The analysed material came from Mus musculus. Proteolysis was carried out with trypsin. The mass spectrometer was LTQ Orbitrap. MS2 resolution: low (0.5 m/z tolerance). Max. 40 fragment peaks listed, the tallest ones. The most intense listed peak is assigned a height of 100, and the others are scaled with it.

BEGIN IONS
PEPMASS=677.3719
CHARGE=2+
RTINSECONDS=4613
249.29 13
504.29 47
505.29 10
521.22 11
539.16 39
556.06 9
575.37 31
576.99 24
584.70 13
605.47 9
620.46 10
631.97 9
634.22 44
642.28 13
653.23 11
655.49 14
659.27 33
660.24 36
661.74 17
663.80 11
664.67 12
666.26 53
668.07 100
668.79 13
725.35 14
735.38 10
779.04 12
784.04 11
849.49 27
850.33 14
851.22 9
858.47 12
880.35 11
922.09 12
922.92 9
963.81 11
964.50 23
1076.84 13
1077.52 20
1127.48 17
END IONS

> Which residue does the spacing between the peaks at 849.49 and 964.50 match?
The residue mass of aspartate (D) is 115.03, which matches the gap of 115.01.

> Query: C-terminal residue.
Arginine (R)

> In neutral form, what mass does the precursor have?
With 1.00728 as the proton mass, (m/z − 1.00728) × 2 = 1352.729 Da.

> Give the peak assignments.
y4: 504.29
y5: 575.37
y6: 735.38
y7: 849.49
y8: 964.50
y9: 1077.52
y9²⁺: 539.16
precursor-H2O²⁺: 668.07

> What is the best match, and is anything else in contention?
1. YLLDNC[Carbamidomethyl]APLLR[Label:13C(6)], 99%

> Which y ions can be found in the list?
y4, y5, y6, y7, y8 and y9.

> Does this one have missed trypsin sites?
No site was missed.